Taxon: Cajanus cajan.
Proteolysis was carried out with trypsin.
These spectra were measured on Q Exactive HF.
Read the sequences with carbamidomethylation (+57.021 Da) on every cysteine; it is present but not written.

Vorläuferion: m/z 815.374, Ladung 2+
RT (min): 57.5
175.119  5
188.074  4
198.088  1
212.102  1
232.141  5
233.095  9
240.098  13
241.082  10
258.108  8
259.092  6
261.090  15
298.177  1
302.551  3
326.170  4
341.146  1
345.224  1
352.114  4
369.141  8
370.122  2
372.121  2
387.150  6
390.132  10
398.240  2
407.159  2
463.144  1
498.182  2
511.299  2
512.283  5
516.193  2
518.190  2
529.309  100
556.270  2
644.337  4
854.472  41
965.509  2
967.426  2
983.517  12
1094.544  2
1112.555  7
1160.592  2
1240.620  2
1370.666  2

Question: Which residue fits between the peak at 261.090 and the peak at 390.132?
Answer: Observed 129.042, residue mass 129.043, matched to glutamate (E).

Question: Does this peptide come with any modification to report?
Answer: None to report.

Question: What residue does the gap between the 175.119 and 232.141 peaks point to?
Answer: Gap 57.022: glycine (G), residue mass 57.021.

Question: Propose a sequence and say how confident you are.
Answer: MEEQEEPLDPSLGR
Reliability: very high, 99%
Other possibilities: none close

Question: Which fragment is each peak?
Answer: y1+ 175.119, y2+ 232.141, a2+ 233.095, internal EQ-H2O 240.098, internal EE-H2O 241.082, internal EQ 258.108, internal EE 259.092, b2+ 261.090, internal PSL 298.177, internal PLD 326.170, y3+ 345.224, internal EEQ-H2O 369.141, b3-H2O+ 372.121, internal EEQ 387.150, b3+ 390.132, y5-H2O+ 511.299, y5-NH3+ 512.283, internal EEQE 516.193, b4+ 518.190, y5+ 529.309, y6+ 644.337, y8+ 854.472, y9-H2O+ 965.509, y9+ 983.517, y10-H2O+ 1094.544, y10+ 1112.555, y11+ 1240.620

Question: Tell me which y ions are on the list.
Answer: y1, y2, y3, y5, y6, y8, y9, y10 and y11.